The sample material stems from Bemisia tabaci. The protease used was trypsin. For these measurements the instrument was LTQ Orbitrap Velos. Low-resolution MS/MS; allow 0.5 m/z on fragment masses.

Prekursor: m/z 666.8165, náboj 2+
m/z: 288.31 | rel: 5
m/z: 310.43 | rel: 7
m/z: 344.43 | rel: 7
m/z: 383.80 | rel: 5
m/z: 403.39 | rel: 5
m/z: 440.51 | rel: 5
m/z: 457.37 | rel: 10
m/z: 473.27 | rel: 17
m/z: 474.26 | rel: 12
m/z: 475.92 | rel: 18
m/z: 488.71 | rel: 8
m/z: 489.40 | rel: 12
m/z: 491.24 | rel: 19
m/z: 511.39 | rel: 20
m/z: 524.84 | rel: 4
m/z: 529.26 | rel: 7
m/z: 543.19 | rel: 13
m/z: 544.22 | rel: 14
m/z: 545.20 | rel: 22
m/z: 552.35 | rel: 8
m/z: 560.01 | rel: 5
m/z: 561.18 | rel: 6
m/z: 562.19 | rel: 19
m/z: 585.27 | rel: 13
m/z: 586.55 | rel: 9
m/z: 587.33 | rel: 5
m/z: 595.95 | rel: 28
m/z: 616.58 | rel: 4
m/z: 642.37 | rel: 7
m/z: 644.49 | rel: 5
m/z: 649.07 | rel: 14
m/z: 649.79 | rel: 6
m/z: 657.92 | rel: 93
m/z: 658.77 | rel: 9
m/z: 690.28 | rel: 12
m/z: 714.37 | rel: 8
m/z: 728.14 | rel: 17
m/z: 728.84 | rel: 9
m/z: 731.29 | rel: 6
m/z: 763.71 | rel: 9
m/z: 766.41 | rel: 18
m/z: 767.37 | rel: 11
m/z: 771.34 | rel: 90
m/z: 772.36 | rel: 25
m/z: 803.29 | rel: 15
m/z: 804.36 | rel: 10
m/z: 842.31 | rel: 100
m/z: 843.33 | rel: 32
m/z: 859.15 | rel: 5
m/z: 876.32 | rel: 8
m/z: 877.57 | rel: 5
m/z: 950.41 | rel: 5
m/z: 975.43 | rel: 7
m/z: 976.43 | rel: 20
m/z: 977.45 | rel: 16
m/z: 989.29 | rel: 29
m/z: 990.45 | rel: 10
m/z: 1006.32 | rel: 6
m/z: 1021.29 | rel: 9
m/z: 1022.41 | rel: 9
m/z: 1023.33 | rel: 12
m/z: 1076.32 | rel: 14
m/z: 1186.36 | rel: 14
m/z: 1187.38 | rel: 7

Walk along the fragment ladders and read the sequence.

The neutral mass of the precursor (m/z 666.8165, 2+) is 1331.618 Da.

y series, read from the C-terminus, starting from water plus a proton (19.018):
y 457.37: +438.35 = unidentified residues
y 585.27: +127.90 = K/Q
y 714.37: +129.10 = E
y 771.34: +56.97 = G
y 842.31: +70.97 = A
y 989.29: +146.98 = F
y 1076.32: +87.03 = S
Whole peptide (MH+) minus the last y ion: 256.31 = maybe K/Q + K/Q

b series, read from the N-terminus, starting from a proton (1.007):
b 491.24: +490.23 = unidentified residues
b 562.19: +70.95 = A
b 876.32: +314.13 = a mass that would fit K/Q + W
b 1023.33: +147.01 = F
b 1186.36: +163.03 = Y
From the final b ion to the whole peptide (MH+ minus water): 128.26 = K/Q

Sequence with mass gaps: (256.31 Da)SFAGE(K/Q)FY(K/Q).

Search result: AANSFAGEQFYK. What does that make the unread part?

AAN accounts for the 256.31 gap (calc. 256.117).
Calculated mass 1331.615 Da; observed 1331.618 Da.

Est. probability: 0.99
Explained peaks: 457.37 y3, 585.27 y4, 714.37 y5, 771.34 y6, 842.31 y7, 989.29 y8, 1076.32 y9, 595.95 y10++, 491.24 b5, 562.19 b6, 876.32 b9, 1023.33 b10, 1186.36 b11, 473.27 b5-H2O, 544.22 b6-H2O, 545.20 b6-NH3, 731.29 b8-NH3, 859.15 b9-NH3, 1006.32 b10-NH3, 657.92 precursor-H2O++, 772.36 y6 13C, 843.33 y7 13C, 990.45 y8 13C, 1187.38 b11 13C